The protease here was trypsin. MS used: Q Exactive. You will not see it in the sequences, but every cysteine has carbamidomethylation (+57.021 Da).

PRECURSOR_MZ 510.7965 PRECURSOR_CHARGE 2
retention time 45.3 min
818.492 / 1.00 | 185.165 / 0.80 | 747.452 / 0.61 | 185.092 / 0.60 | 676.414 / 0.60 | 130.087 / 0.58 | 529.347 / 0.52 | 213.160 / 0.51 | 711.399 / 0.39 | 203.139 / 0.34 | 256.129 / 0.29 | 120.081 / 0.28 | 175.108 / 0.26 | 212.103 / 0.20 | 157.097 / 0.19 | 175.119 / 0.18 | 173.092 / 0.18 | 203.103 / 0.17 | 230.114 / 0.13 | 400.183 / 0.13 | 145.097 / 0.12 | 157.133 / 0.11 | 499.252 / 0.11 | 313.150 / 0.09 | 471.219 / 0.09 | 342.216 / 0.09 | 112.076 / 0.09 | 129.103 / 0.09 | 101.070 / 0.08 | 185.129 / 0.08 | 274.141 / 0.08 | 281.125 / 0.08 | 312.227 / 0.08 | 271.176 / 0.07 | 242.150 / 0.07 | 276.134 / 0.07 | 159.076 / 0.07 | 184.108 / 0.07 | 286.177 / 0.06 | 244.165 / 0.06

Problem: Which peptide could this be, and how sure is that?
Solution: TTAAFGLALR
Probability: 99%

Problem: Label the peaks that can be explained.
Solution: {"y1": 175.119, "y5": 529.347, "y6": 676.414, "y7": 747.452, "y8": 818.492, "b2": 203.103, "b3": 274.141, "y2-NH3": 271.176, "y3-NH3": 342.216, "b2-H2O": 185.092, "b3-H2O": 256.129, "a2": 175.108, "internal-TA-CO": 145.097, "internal-LA-CO": 157.133, "internal-TA": 173.092, "internal-LA": 185.129, "internal-GLA": 242.150, "internal-AFG": 276.134, "imm(F)": 120.081}

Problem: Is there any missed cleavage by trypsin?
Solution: Missed sites: 0.

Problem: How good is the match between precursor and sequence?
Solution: The m/z calculates to 510.7955, so the error is +2.0 ppm.

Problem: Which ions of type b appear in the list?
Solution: b2 and b3.

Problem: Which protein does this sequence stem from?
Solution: corrinoid adenosyltransferase (cobO, S5ZLS1, Treponema pedis), residues 17 to 26.